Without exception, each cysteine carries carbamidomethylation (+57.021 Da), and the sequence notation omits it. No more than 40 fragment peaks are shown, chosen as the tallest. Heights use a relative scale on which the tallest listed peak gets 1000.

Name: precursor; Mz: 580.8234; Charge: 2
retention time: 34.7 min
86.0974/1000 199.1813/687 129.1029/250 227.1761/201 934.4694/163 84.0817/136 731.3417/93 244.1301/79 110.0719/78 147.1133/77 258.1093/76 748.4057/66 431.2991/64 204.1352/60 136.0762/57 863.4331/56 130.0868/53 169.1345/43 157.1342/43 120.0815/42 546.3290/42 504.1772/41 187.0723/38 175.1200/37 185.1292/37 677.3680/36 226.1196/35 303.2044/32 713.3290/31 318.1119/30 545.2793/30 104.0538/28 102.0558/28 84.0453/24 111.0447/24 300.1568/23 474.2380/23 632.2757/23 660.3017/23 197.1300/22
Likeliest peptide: IIADAMDKVGK (prob. 0.50); alternatively LLADAMDKVGK (prob. 0.50)
Observed mass: 1159.632 Da
Peak labels for the leading candidate: 84.0817 Imm-K-NH3; 86.0974 Imm-L/I; 104.0538 Imm-M; 129.1029 y1-H2O+; 130.0868 y1-NH3+; 147.1133 y1+; 157.1342 int IA-CO; 185.1292 int IA; 187.0723 int AD; 199.1813 a2+; 204.1352 y2+; 227.1761 b2+; 244.1301 int DK; 258.1093 int ADA; 300.1568 int IAD; 303.2044 y3+; 318.1119 int DAM; 431.2991 y4+; 474.2380 int MDKV; 546.3290 y5+; 677.3680 y6+; 748.4057 y7+; 863.4331 y8+; 934.4694 y9+

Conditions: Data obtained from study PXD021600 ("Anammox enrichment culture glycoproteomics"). Species in the dataset: Candidatus Kuenenia stuttgartensis and Candidatus Brocadia sapporoensis. Experimental condition: material: enrichment culture biomass. Proteins were cut into peptides with trypsin. Tandem mass spectra were obtained on Q Exactive by means of HCD fragmentation.